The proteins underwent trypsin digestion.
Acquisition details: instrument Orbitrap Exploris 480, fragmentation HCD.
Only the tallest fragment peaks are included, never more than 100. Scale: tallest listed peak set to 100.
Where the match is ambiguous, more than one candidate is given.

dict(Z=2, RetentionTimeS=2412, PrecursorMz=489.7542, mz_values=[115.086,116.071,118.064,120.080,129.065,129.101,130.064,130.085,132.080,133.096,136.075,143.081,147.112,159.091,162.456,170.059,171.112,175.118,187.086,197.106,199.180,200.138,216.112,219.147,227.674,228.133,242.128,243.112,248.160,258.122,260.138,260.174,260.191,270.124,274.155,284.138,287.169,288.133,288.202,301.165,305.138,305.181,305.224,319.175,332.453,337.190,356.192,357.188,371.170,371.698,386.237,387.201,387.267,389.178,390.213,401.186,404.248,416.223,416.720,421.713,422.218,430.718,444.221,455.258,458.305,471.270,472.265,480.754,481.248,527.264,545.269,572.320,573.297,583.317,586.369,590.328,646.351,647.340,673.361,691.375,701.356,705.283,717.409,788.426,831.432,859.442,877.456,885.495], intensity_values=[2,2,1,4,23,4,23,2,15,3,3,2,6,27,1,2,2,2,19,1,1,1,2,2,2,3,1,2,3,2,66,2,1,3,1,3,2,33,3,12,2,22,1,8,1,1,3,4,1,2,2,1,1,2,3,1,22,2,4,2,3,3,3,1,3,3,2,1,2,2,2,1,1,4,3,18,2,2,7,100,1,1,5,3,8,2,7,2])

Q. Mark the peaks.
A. 129.101 -> y1-H2O; 130.085 -> y1-NH3; 147.112 -> y1; 159.091 -> imm(W); 248.160 -> y2; 260.138 -> a2; 270.124 -> b2-H2O; 287.169 -> y3-H2O; 288.133 -> b2; 305.181 -> y3; 337.190 -> y6-H2O²⁺; 371.170 -> b3-H2O; 386.237 -> y4-H2O; 387.201 -> internal TWV; 389.178 -> b3; 404.248 -> y4; 430.718 -> y7-NH3²⁺; 444.221 -> internal TWVG; 572.320 -> y5-H2O; 573.297 -> y5-NH3; 590.328 -> y5; 673.361 -> y6-H2O; 691.375 -> y6; 859.442 -> y7-H2O; 877.456 -> y7

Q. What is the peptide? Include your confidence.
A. TWTWVGTK [99%]
Likely co-fragmented peptide: VQQVQPAMQAVIR/3 at m/z 489.94, with 175.118 -> y1; 228.133 -> b2; 288.202 -> y2; 356.192 -> b3; 387.267 -> y3; 455.258 -> b4; 458.305 -> y4; 583.317 -> b5; 717.409 -> y6; 885.495 -> y8